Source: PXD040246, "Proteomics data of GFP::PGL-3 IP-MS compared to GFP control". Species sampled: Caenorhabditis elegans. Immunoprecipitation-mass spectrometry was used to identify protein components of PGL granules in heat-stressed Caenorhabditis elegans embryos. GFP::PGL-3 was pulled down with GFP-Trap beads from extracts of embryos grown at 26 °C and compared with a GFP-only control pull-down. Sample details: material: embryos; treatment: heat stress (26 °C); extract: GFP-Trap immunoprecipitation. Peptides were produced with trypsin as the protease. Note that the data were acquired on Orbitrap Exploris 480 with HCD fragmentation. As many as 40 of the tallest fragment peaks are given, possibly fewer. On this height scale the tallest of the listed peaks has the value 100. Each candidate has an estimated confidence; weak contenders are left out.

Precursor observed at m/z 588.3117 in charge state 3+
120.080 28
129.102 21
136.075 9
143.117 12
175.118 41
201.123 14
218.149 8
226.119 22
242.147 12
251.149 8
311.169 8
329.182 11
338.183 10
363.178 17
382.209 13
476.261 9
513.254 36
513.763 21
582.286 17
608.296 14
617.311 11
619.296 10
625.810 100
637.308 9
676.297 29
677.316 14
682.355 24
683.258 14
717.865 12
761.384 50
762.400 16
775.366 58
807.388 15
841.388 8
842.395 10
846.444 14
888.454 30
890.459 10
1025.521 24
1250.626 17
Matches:
1) AGLSALPQHIVSNNADR	firm
Theoretical neutral mass: 1761.9122 Da
Explained intensity: 69%
Cleavages seen: 10 of 16
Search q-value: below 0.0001
Protein's organism: Caenorhabditis elegans
Residues whose order the peaks leave open: G2-L3, P7-Q8, S12-D16
Fragment matches: y1 175.118; internal LS 201.123; internal PQ 226.119; b3 242.147; internal HI 251.149; b4-H2O 311.169; b4 329.182; internal PQH 363.178; b5-H2O 382.209; internal LPQH 476.261; y9^2 513.254; y11-NH3^2 617.311; y11^2 625.810; y6 676.297; y12^2 682.355; y13^2 717.865; y14^2 761.384; y7 775.366; y16^2 846.444; y8 888.454; y9 1025.521; y11 1250.626